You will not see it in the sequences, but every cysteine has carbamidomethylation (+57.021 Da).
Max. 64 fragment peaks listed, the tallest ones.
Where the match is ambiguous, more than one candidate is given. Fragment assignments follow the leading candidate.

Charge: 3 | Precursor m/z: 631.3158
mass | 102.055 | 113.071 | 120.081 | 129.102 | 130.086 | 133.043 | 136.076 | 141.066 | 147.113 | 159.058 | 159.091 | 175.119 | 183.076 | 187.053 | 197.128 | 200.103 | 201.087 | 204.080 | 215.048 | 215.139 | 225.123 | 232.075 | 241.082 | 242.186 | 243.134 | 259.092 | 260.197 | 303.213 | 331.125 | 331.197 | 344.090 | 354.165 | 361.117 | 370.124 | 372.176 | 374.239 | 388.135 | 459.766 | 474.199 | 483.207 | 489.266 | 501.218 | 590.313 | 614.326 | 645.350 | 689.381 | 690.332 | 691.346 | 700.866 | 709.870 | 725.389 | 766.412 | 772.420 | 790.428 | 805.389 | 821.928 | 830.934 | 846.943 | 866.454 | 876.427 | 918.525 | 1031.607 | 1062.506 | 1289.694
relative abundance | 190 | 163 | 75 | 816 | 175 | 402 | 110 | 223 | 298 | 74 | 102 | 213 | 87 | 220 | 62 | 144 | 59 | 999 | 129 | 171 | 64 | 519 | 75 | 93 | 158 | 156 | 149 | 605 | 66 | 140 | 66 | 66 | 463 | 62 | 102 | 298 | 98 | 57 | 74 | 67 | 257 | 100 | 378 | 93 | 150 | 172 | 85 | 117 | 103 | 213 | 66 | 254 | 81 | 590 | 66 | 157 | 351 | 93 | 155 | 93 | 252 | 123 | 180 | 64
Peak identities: 102.055 (imm E), 129.102 (y1-H2O), 130.086 (y1-NH3), 133.043 (a1), 147.113 (y1), 183.076 (int. AE-H2O), 201.087 (int. AE), 204.080 (a2), 215.139 (int. EL-CO), 225.123 (int. EL-H2O), 232.075 (b2), 241.082 (int. EE-H2O), 242.186 (y2-H2O), 243.134 (int. EL), 259.092 (int. EE), 260.197 (y2), 331.125 (int. TN[Deamidated]N), 354.165 (int. ELE-H2O), 361.117 (b3), 370.124 (int. EEE-H2O), 372.176 (int. ELE), 374.239 (y3), 388.135 (int. EEE), 459.766 (y8^2+), 474.199 (b4), 489.266 (y4), 501.218 (int. ELEE), 590.313 (y5), 645.350 (y11^2+), 689.381 (y6), 700.866 (y12-H2O^2+), 709.870 (y12^2+), 766.412 (y13^2+), 772.420 (y7-H2O), 790.428 (y7), 821.928 (y14-H2O^2+), 830.934 (y14^2+), 866.454 (y15^2+), 918.525 (y8), 1031.607 (y9), 1289.694 (y11)
Putative peptide: CAELEEELKTVTN[Deamidated]NLK (confidence 0.90) / CAELEEELKTVTNN[Deamidated]LK (confidence 0.05)
The site of the modification is ambiguous.
Formula: C79H134N20O31S
Cleavages seen: 14 of 15
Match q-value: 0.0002
Source protein: Tropomyosin alpha-1 chain (TPM1, P09493)
Organism: Homo sapiens
Precursor neutral mass: 1890.926 Da
Order not fixed by the main ion series: none

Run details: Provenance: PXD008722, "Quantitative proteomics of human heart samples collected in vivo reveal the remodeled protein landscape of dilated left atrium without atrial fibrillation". Sample from Homo sapiens. Experimental condition: material: right atrium biopsy; clinical group: mitral valve regurgitation; fraction: 11. Proteolysis was carried out with trypsin. Measured on Q Exactive (HCD).